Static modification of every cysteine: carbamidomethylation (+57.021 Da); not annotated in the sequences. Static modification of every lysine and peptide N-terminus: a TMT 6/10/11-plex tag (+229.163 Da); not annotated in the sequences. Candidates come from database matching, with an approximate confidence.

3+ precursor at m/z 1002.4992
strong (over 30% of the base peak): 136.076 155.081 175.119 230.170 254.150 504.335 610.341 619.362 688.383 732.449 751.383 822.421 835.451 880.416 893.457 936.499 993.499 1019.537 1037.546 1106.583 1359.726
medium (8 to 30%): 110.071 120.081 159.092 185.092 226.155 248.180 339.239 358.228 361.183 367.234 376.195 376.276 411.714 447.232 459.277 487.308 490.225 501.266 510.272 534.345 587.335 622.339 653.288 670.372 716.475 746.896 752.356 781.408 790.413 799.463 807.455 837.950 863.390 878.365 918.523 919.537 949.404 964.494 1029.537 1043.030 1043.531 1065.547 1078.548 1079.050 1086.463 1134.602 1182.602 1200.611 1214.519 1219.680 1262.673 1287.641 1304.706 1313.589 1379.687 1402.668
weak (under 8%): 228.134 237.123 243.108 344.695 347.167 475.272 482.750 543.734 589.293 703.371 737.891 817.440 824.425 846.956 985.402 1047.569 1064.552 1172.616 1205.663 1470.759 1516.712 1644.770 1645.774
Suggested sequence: KEPGAYDWSSIVQHACELEGDR (very strong)
PTMs: only the fixed ones | Chemical formula: C125[13C]8H203N33[15N]2O42S | Matched intensity: 23% | Backbone bonds with an ion: 13 of 21 | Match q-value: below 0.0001 | Precursor neutral mass: 3004.476 Da | Residues whose order the peaks leave open: K1-E2, P3-D7, C16-E17, L18-E19, G20-D21
Peaks accounted for: 175.119 -> y1, 347.167 -> y3, 589.293 -> y5, 878.365 -> y7, 949.404 -> y8, 1086.463 -> y9, 543.734 -> y9++, 1214.519 -> y10, 1313.589 -> y11, 716.475 -> b2, 1219.680 -> b7, 610.341 -> b7++, 703.371 -> b8++, 746.896 -> b9++, 790.413 -> b10++, 846.956 -> b11++, 737.891 -> b9-H2O++, 781.408 -> b10-H2O++, 837.950 -> b11-H2O++, 110.071 -> H immonium, 136.076 -> Y immonium, 159.092 -> W immonium, 230.170 -> cleaved tag

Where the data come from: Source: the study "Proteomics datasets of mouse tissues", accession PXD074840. The sample material stems from Mus musculus. The sample: strain: C57BL/6N; sex: male and female mixed in TMT set. The proteins were cleaved with trypsin. Fragmentation by HCD; spectra measured on Orbitrap Exploris 240.